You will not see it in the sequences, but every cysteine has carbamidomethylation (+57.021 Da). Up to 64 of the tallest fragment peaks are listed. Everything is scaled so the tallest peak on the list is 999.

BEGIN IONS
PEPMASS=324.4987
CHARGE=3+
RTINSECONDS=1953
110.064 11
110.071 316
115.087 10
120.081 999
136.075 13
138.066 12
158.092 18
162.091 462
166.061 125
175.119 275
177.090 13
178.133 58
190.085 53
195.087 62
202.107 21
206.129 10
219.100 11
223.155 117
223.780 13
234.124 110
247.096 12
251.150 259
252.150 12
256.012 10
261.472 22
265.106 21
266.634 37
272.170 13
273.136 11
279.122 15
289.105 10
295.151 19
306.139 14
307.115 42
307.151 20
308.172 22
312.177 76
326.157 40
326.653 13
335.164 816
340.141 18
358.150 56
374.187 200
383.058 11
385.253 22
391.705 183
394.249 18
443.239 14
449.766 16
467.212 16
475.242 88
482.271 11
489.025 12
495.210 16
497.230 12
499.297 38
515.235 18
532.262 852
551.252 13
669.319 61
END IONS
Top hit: (ac)-FLHGYHR
Match probability: 99%
Mods: acetylation on the N-terminus; Error: -3.1 ppm; Bonds covered: 6 of 6; Source protein: Oncostatin-M (OSM, P13725); Species: Homo sapiens; Observed mass: 970.474 Da
Ions assigned: immonium H = 110.071 | immonium F = 120.081 | immonium Y = 136.075 | y1-NH3 = 158.092 | a1 = 162.091 | y1 = 175.119 | b1 = 190.085 | HG internal = 195.087 | LH-CO internal = 223.155 | y5³⁺ = 223.780 | LH internal = 251.150 | y6³⁺ = 261.472 | y4²⁺ = 266.634 | y2-NH3 = 295.151 | LHG internal = 308.172 | y2 = 312.177 | y5-NH3²⁺ = 326.653 | y5²⁺ = 335.164 | HGY internal = 358.150 | y6²⁺ = 391.705 | y3 = 475.242 | HGYH internal = 495.210 | y4-NH3 = 515.235 | y4 = 532.262 | y5 = 669.319

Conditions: Sample source (organism): Homo sapiens. The digesting enzyme was trypsin. Note that fragmentation was by HCD.